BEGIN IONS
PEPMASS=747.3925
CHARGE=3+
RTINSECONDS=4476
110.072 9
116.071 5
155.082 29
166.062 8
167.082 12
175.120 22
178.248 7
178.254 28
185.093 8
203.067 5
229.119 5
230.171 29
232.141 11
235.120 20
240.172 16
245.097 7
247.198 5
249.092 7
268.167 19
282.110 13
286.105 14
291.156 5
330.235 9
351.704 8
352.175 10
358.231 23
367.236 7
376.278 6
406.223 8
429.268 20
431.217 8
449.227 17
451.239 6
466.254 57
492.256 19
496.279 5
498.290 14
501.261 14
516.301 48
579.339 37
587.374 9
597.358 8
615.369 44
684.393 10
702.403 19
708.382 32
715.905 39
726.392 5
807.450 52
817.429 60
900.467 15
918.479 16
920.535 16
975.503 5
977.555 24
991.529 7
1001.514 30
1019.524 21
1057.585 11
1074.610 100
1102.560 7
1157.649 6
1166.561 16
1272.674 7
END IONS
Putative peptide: (+229.16)-QASVSDTTM(+15.99)PGIVELPHGR
Probability correct: 99%
Alternative assignments: none
PTMs: a TMT 6/10/11-plex tag on the N-terminus and oxidation on M9
Formula: C92[13C]4H159N26[15N]O32S
Calculated monoisotopic mass: 2239.1470 Da
Bond coverage: 17 of 18
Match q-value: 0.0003
Source protein: Molybdopterin oxidoreductase (Dhaf_4690, B8FXT6)
Taxon: Desulfitobacterium hafniense
Ions assigned:
m/z 175.120: y1
m/z 232.141: y2
m/z 466.254: y4
m/z 579.339: y5
m/z 708.382: y6
m/z 807.450: y7
m/z 920.535: y8
m/z 977.555: y9
m/z 1074.610: y10
m/z 358.231: b1
m/z 429.268: b2
m/z 516.301: b3
m/z 615.369: b4
m/z 702.403: b5
m/z 817.429: b6
m/z 918.479: b7
m/z 1019.524: b8
m/z 1166.561: b9
m/z 352.175: y3-NH3
m/z 449.227: y4-NH3
m/z 1057.585: y10-NH3
m/z 1157.649: y11-CH4SO
m/z 498.290: b3-H2O
m/z 597.358: b4-H2O
m/z 684.393: b5-H2O
m/z 900.467: b7-H2O
m/z 1001.514: b8-H2O
m/z 1102.560: b9-CH4SO
m/z 330.235: a1
m/z 587.374: a4
m/z 991.529: a8
m/z 155.082: int PG
m/z 203.067: int SD
m/z 229.119: int VE
m/z 235.120: int PH
m/z 245.097: int M(+15.99)P
m/z 249.092: int TM(+15.99)
m/z 268.167: int PGI
m/z 367.236: int PGIV
m/z 496.279: int PGIVE
m/z 110.072: immonium H
m/z 230.171: intact tag

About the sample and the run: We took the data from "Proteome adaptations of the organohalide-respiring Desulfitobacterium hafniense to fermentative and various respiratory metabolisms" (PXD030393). This sample is of Desulfitobacterium hafniense DCB-2 origin. Experimental condition: strain: DCB-2; material: cells; extract: OFF-Gel peptide fraction; fraction: 05. Enzyme: trypsin. Recorded with HCD fragmentation (instrument: Orbitrap Fusion Lumos).